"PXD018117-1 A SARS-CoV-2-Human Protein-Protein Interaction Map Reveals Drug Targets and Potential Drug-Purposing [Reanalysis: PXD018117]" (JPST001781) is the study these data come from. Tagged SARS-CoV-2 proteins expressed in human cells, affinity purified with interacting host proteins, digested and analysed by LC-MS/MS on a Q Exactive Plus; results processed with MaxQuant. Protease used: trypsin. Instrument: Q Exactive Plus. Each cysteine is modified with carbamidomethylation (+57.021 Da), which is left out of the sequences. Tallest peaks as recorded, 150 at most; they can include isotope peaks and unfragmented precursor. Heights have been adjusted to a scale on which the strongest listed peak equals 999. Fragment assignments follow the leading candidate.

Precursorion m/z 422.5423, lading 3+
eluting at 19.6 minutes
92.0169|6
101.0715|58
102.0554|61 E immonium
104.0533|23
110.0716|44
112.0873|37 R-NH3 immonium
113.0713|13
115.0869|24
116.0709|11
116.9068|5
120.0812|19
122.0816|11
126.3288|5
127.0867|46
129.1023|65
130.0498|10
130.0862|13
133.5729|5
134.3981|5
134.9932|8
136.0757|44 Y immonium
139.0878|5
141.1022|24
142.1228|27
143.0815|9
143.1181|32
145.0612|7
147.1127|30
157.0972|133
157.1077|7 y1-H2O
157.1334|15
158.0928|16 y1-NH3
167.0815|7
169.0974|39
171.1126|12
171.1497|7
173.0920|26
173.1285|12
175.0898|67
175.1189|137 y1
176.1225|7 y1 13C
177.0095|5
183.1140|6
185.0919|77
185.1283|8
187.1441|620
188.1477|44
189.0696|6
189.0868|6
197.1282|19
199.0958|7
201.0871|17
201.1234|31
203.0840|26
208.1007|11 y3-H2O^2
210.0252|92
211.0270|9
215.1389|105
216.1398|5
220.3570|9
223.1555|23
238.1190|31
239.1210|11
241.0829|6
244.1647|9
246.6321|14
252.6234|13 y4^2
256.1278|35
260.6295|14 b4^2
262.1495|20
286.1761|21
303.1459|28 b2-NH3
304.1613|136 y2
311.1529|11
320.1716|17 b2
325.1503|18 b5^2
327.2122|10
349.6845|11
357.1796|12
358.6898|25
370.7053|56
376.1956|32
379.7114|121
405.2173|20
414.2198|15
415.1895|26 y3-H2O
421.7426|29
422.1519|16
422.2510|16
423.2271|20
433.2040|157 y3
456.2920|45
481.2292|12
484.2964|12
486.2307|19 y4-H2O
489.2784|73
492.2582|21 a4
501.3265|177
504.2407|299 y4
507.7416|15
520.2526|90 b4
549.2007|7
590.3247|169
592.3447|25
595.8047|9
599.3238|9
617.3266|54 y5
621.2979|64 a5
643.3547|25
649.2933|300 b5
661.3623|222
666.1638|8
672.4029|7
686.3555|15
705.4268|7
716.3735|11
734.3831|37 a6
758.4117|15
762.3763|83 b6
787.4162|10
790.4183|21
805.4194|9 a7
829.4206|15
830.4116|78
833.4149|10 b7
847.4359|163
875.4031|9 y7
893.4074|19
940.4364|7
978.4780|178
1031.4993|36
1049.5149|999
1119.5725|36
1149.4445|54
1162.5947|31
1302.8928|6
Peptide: YRAEELAEER, 0.99
Molecular formula: C53H84N16O20
Calculated mass: 1264.6048 Da
Explained intensity: 26%
Cleavages seen: 8 of 9
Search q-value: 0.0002